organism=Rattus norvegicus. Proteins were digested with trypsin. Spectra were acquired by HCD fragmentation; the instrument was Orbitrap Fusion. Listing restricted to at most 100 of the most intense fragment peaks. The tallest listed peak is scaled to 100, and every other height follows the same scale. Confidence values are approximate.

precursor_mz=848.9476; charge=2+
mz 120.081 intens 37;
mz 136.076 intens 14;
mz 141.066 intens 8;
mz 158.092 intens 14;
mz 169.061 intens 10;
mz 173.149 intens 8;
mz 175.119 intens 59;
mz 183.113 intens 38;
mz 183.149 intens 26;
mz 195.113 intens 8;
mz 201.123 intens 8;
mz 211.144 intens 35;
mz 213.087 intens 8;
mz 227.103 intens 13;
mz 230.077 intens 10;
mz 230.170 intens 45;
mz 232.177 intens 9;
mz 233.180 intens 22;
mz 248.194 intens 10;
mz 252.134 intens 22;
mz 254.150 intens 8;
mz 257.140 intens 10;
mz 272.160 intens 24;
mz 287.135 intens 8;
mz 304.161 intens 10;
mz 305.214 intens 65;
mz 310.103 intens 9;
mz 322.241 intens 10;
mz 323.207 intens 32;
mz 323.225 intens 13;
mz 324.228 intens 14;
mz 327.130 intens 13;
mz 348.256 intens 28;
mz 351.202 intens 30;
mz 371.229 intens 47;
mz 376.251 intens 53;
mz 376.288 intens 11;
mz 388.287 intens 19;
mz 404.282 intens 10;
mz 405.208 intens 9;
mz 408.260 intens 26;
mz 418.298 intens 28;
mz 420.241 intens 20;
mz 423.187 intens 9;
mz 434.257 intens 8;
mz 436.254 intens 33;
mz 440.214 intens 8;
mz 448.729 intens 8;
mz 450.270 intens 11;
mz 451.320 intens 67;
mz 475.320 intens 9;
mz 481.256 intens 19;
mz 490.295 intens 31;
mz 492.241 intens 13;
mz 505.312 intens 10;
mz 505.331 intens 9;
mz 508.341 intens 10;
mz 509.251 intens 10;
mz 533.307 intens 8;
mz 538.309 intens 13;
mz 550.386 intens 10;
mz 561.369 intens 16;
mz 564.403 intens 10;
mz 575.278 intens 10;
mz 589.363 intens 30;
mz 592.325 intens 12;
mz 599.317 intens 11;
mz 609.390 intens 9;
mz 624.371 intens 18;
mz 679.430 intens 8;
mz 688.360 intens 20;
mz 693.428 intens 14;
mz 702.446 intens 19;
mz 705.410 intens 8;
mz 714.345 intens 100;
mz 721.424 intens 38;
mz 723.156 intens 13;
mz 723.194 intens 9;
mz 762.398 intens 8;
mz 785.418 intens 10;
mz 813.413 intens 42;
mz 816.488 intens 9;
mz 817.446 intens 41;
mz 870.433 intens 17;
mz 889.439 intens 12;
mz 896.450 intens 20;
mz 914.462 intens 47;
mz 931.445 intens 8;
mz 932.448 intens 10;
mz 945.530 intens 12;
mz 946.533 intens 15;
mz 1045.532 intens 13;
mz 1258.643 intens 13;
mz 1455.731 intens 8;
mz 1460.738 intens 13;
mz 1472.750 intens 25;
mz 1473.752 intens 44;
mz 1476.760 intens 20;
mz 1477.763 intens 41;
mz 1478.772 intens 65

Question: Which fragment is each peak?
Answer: y1 +R (175.119) | y2 +E (304.161) | y3 +T (405.208) | y4 +S (492.241) | b1 +(+304.21)-A (376.251) | b2 +N (490.295) | b3 +V (589.363) | b4 +I (702.446) | b5 +N (816.488) | b6 +E (945.530) | y1-17 (158.092) | y2-17 (287.135) | y5-64 (575.278) | y6-64 (688.360) | y8-64 (931.445) | a1 (348.256) | a3 (561.369) | tag ion (305.214)

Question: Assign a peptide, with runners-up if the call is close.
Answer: {"(+304.21)-ANVINEIM(+15.99)STER": 0.99}

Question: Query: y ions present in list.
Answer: y1, y2, y3 and y4.